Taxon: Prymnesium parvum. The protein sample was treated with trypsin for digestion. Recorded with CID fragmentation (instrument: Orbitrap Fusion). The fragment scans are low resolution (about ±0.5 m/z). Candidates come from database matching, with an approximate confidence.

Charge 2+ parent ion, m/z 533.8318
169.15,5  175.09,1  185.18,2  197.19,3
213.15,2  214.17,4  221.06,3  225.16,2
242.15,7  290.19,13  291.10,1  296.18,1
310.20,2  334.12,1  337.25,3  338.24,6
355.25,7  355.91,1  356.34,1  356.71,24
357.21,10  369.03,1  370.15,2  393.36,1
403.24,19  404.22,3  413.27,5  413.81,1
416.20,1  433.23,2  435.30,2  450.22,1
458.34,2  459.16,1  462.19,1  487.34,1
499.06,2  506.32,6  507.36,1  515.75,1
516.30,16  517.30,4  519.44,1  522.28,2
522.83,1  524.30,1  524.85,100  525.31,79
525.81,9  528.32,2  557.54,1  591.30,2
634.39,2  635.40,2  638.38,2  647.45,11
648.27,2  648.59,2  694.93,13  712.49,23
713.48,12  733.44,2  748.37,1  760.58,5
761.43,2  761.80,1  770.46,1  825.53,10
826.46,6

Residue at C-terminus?
The residue is arginine (R).

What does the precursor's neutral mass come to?
1065.649 Da; that is (m/z − 1.00728) times 2.

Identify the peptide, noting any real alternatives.
#1 QILPVIIDR (0.99)

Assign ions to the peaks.
y2	290.19
y3	403.24
y4	516.30
y6	712.49
y6++	356.71
y7	825.53
y7++	413.27
b2	242.15
b3	355.25
b3-H2O	337.25
b3-NH3	338.24
b4-NH3	435.30
b6-NH3	647.45
b7-NH3	760.58
a2	214.17
parent-H2O++	524.85
y3 M+1	404.22
y4 M+1	517.30
b6-NH3 M+1	648.27
y6 M+1	713.48
b7-NH3 M+1	761.43
y7 M+1	826.46

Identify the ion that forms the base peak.
The peak at m/z 524.85 is parent-H2O++: the whole peptide after loss of water.

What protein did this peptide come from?
Importin N-terminal domain-containing protein (AB1Y20_006928, A0AB34IZT8), residues 558 to 566.